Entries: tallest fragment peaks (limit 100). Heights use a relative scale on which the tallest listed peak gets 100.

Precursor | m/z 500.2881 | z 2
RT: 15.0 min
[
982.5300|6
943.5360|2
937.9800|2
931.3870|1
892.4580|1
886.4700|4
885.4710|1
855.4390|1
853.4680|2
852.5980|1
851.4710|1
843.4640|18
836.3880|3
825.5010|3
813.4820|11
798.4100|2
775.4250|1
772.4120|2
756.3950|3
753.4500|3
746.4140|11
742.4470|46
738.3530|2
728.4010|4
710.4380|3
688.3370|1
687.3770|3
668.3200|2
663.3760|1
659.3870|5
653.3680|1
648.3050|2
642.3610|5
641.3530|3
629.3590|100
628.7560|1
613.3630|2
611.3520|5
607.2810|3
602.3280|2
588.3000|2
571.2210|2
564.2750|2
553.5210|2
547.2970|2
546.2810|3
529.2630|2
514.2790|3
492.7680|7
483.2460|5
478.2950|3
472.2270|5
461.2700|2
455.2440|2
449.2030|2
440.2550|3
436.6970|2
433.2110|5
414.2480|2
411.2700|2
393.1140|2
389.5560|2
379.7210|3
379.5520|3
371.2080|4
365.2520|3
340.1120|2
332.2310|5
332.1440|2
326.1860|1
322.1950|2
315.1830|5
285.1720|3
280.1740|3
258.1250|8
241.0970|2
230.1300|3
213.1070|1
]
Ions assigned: y3 332.2310 | y4 461.2700 | y6 629.3590 | y6^2 315.1830 | y7 742.4470 | y8 813.4820 | b2 258.1250 | b3 371.2080 | b8 853.4680 | y6-18 611.3520 | a2 230.1300
Top candidate: WAIPAEGKK
ID confidence: almost certain, 99%
Precursor mass error: +6.7 ppm
Share of listed intensity explained: 49%
Cleavages seen: 6 of 8
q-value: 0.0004
Protein's organism: Homo sapiens
Observed mass: 998.562 Da
Order not shown by the fragments: P4-A5, G7-K8

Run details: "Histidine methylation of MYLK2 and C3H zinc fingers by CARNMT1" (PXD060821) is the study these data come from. Species in the dataset: Caenorhabditis elegans and Homo sapiens. Sample details: strain: Flp-In T-REx 293 (HEK293-derived). Digestion of the proteins employed trypsin. What were the spectra measured on? timsTOF Pro.